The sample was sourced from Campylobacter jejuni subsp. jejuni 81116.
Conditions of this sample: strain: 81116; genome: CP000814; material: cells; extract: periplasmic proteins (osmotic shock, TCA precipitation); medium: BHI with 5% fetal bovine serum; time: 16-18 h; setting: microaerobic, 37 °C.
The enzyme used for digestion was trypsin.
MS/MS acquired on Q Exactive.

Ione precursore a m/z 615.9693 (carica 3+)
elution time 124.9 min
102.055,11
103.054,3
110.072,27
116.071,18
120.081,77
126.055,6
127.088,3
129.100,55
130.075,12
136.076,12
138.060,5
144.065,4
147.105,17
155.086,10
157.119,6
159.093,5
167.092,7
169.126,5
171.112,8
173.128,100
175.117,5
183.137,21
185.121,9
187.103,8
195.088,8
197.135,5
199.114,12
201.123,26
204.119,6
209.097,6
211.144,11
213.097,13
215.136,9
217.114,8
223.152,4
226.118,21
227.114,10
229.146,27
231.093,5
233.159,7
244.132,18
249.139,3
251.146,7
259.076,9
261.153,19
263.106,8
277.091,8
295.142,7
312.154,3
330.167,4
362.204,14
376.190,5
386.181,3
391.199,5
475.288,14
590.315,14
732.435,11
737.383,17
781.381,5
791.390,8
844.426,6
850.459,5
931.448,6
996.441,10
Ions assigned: 261.153 is y2, 362.204 is y3, 475.288 is y4, 590.315 is y5, 737.383 is y6, 850.459 is y7, 201.123 is b2, 330.167 is b3, 996.441 is b8, 244.132 is y2-NH3, 312.154 is b3-H2O, 173.128 is a2, 376.190 is internal-IFD, 391.199 is internal-FDK, 102.055 is imm. E, 120.081 is imm. F
Candidates, best first:
1) SLEM(+15.99)FDKEIFDLTNK: secure, 99%
Elemental formula: C82H128N18O28S
Error: -0.3 ppm
Share of listed intensity explained: 42%
Organism: Campylobacter jejuni
Neutral mass: 1844.886 Da
Stretches of unproven order: S1-L2, M4-E8, N14-K15